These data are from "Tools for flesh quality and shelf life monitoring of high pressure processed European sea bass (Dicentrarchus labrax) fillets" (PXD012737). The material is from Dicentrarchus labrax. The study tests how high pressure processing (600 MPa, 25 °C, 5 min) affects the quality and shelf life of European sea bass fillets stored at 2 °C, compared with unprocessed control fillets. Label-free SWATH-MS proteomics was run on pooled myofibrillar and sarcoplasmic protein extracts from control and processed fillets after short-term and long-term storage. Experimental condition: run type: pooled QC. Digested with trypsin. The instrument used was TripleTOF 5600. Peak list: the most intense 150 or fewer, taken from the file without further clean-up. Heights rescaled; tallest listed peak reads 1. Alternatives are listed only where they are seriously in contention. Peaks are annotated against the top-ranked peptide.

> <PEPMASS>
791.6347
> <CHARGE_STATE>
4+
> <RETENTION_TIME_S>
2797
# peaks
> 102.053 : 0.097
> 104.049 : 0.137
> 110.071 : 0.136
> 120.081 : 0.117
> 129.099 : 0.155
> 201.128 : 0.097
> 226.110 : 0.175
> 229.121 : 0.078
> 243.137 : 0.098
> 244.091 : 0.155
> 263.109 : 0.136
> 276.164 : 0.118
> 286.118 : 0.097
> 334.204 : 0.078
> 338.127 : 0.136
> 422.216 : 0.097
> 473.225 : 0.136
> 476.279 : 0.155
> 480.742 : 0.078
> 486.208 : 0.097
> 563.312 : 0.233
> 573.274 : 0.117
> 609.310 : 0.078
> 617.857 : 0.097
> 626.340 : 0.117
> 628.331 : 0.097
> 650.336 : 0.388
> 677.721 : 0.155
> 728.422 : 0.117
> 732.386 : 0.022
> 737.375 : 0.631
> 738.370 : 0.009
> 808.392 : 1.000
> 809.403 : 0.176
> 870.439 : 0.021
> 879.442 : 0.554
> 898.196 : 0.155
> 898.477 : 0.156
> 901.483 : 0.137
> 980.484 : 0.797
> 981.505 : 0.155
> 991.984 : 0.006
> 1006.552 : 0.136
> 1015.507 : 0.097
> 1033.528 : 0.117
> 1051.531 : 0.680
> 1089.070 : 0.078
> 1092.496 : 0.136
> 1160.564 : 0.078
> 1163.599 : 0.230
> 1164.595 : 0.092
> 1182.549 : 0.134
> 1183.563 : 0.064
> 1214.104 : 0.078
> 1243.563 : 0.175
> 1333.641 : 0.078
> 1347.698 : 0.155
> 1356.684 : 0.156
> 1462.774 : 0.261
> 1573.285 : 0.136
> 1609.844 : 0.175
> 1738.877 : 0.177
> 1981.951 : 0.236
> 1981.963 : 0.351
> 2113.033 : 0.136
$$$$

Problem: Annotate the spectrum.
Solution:
ion	m/z
y4	476.279
y5	563.312
y6	650.336
y7	737.375
y8	808.392
y9	879.442
y10	980.484
y11	1051.531
y12	1182.549
b2	229.121
b7	901.483
b9	1163.599
b12	1462.774
b13	1609.844
b14	1738.877
b16	1981.963
b17	2113.033
b21++	1214.104
y11-H2O	1033.528
b10-NH3++	609.310
a2	201.128
internal EN	244.091
imm. F	120.081
b9 isotope	1164.595
y12 isotope	1183.563

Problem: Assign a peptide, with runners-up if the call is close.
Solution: DIKEKLC[+71.0371]YVALDFENEMATAASSSSLEK, probability 99%

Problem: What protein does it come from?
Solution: Uncharacterized protein (LOC127355535, A0A8C4DC22), residues 213 to 240; number of other genes with the same peptide: 4.